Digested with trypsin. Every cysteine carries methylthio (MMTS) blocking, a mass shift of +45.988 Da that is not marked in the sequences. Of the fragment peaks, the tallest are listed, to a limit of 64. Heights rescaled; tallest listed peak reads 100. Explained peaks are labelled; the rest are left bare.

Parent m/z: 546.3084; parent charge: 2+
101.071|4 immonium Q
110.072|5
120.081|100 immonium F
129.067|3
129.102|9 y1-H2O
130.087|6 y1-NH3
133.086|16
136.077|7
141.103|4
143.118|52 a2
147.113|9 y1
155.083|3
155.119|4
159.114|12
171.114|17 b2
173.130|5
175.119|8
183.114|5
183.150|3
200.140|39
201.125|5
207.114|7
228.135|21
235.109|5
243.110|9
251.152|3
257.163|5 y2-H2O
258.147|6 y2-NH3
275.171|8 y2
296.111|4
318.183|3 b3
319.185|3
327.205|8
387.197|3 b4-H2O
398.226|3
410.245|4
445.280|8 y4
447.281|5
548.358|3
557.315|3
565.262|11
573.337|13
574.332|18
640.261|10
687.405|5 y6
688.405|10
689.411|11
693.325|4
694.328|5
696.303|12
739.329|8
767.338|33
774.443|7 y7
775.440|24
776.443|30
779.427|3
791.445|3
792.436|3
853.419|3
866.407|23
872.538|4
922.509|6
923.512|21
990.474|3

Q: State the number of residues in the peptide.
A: The peptide is 10 residues long.

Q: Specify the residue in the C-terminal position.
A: That is lysine (K).

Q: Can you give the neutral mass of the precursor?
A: M = (m/z − 1.00728) × 2 = 1090.602 Da.

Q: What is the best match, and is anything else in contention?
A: {"GLFSIEGLQK": 0.99}

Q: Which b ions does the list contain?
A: b2 and b3.

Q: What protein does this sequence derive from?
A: Small ribosomal subunit protein mS43 (MRP1, P10662), residues 30 to 39.

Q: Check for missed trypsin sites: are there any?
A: No missed cleavages.